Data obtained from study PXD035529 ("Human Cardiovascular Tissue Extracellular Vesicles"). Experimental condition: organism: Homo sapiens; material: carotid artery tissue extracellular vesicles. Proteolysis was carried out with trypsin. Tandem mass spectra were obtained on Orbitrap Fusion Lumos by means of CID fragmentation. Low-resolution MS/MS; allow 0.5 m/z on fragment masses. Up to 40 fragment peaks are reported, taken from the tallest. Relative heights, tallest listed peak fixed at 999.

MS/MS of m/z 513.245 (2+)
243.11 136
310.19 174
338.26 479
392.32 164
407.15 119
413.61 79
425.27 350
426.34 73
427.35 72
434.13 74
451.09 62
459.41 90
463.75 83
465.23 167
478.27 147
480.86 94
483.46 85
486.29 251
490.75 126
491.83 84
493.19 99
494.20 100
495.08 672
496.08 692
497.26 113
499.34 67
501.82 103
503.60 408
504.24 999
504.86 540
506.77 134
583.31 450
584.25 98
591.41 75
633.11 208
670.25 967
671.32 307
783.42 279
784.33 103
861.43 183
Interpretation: ELLSSDAM[Dioxidation]K 90%
Molecular formula: C41H72N10O18S | Theoretical neutral mass: 1024.4747 Da | Taxon: Homo sapiens | Order not fixed by the main ion series: E1-L2, D6-A7, M8-K9
Matched peaks:
243.11 136 b2
310.19 174 y2
338.26 479 b3-18
392.32 164 y7^2
407.15 119 unknown
413.61 79 unknown
425.27 350 b4-18
426.34 73 b4-18 isotope
427.35 72 unknown
434.13 74 unknown
451.09 62 unknown
459.41 90 unknown
463.75 83 unknown
465.23 167 unknown
478.27 147 unknown
480.86 94 unknown
483.46 85 unknown
486.29 251 unknown
490.75 126 unknown
491.83 84 unknown
493.19 99 unknown
494.20 100 unknown
495.08 672 unknown
496.08 692 y4
497.26 113 y4 isotope
499.34 67 unknown
501.82 103 unknown
503.60 408 unknown
504.24 999 precursor-18^2
504.86 540 unknown
506.77 134 unknown
583.31 450 y5
584.25 98 y5 isotope
591.41 75 unknown
633.11 208 unknown
670.25 967 y6
671.32 307 y6 isotope
783.42 279 y7
784.33 103 y7 isotope
861.43 183 b8-18